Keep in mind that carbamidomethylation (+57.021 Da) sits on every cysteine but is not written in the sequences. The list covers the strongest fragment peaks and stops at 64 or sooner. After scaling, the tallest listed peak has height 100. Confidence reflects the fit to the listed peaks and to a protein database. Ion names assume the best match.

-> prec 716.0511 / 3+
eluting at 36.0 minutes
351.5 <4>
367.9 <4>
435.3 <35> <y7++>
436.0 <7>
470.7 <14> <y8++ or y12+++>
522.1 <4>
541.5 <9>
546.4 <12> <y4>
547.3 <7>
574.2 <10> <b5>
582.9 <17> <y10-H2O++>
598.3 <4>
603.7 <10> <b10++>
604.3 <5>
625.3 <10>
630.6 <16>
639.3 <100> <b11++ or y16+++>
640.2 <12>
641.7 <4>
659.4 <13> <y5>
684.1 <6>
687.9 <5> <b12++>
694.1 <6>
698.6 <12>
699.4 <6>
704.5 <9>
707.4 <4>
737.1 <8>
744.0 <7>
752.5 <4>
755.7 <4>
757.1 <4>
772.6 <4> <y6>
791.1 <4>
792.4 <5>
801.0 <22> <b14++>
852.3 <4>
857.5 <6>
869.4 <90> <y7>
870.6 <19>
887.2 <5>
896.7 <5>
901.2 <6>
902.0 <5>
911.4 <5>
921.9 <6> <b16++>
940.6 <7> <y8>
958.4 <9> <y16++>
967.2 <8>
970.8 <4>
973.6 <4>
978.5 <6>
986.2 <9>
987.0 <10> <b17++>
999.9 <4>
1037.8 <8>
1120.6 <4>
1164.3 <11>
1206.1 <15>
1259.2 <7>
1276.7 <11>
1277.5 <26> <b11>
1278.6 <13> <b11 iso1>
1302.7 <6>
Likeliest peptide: ACITQYKVEIAPILNQER - 99%
Modified residues: only the fixed ones
Molecular formula: C94H156N26O29S
Monoisotopic mass: 2145.1252 Da
Explained intensity: 56%
Bond coverage: 9 of 17
Measured neutral mass: 2145.131 Da
Residues the ladder does not order: A1-C2, I3-Q5, Y6-I10, N15-Q16

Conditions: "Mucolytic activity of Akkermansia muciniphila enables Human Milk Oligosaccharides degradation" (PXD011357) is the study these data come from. The specimen is from Akkermansia muciniphila ATCC BAA-835. Sample conditions: strain: Muc T (ATCC BAA-835); material: cells; genotype: wild type; medium: basal medium with 0.5% purified mucin; time: 15 h. Peptides were generated by digestion with trypsin. Setup: LTQ Orbitrap, CID. Low-resolution MS/MS; allow 0.5 m/z on fragment masses.